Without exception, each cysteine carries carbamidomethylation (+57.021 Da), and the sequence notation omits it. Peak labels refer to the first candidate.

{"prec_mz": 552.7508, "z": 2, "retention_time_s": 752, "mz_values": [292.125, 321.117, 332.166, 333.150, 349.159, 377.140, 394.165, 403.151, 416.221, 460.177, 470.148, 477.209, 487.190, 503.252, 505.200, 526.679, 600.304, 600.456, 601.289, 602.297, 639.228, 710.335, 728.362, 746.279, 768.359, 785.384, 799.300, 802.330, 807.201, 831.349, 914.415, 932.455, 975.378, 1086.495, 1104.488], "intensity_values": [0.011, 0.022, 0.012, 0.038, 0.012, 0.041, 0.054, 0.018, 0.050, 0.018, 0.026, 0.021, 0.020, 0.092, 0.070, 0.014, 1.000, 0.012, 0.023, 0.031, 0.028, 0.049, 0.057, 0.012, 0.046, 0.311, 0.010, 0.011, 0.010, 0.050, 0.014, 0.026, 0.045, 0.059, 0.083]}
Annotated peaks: 416.221 y4; 503.252 y5; 600.304 y6; 728.362 y7; 785.384 y8; 932.455 y9; 377.140 b4; 505.200 b5; 768.359 y8-NH3; 487.190 b5-H2O; 292.125 a3; 333.150 int. FGQ
Interpretation: DGFGQPSPSGR
How sure: very high
Not ruled out: none in contention
Mods: none; Elemental formula: C46H69N15O17; Calculated mass: 1103.4996 Da; Precursor error: -11.3 ppm; Intensity explained: 74%; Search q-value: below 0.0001; Measured neutral mass: 1103.487 Da

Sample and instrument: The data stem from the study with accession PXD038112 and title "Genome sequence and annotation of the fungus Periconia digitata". Origin (species): Periconia digitata. Sample details: strain: Y3 (CNCM I-4278); material: mycelium. Proteins were proteolysed with trypsin. Tandem mass spectra were obtained on timsTOF Pro.